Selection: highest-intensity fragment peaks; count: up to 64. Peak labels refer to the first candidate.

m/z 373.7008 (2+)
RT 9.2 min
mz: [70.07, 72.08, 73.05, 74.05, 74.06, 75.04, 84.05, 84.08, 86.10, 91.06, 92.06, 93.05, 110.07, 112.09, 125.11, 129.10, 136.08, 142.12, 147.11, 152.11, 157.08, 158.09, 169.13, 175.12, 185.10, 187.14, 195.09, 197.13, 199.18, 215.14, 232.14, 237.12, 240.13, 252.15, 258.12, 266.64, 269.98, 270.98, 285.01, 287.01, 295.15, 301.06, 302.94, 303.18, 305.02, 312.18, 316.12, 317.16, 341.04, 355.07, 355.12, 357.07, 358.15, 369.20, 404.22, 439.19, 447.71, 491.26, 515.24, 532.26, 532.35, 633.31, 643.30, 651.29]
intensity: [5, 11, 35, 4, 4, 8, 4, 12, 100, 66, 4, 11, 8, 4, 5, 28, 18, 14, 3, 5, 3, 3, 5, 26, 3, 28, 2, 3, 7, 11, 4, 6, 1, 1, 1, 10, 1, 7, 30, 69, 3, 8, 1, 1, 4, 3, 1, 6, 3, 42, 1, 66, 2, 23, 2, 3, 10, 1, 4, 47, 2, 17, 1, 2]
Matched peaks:
* 74.06 = a1
* 86.10 = imm(L/I)
* 112.09 = imm(R-NH3)
* 158.09 = y1-NH3
* 175.12 = y1
* 187.14 = a2
* 197.13 = b2-H2O
* 215.14 = b2
* 232.14 = y2
* 258.12 = y5-NH3(2+)
* 266.64 = y5(2+)
* 358.15 = internal-GWGG
* 515.24 = y5-NH3
* 532.26 = y5
Peptide call: TLGWGGR
Conf.: likely, 65%
Other possibilities: something else (unlikely, 35%)

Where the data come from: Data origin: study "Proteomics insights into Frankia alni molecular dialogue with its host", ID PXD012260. Sample source (organism): Frankia alni ACN14a. The proteins were cleaved with trypsin. Instrument of acquisition: Q Exactive.